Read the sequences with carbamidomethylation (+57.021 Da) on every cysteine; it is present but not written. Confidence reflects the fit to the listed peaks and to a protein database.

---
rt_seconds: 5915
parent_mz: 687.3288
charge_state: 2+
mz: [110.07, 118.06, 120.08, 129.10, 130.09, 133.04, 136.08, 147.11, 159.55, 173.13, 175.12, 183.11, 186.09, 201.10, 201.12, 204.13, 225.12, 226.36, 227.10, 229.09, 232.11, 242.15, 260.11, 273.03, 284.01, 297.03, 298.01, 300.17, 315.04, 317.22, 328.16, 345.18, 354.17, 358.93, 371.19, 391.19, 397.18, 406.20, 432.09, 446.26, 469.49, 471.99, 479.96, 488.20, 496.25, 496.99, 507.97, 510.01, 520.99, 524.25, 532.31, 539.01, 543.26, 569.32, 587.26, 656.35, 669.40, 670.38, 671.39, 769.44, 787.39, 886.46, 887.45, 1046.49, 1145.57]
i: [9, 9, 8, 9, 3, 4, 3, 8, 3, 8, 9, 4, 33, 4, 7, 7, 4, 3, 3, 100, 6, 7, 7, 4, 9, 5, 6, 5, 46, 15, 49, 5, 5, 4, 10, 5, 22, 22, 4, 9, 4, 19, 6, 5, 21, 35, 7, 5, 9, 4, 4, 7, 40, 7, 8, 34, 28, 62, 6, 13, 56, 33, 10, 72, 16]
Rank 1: (carb)-GQVCVMIHSGSR 0.99
Elemental formula: C54H92N20O18S2; Organism: Homo sapiens; Precursor neutral mass: 1372.643 Da; Order not fixed by the main ion series: G1-Q2, S9-S11
Annotation:
110.07: imm(H)
133.04: imm(C(cam))
175.12: y1
201.10: a2
229.09: b2
232.11: internal-VC-28
260.11: internal-VC
300.17: a3
328.16: b3
406.20: y4
543.26: y5
587.26: b5
656.35: y6
787.39: y7
886.46: y8
1046.49: y9
1145.57: y10

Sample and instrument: Sample species: Homo sapiens. Peptides were produced with trypsin as the protease. Spectra were acquired by HCD fragmentation.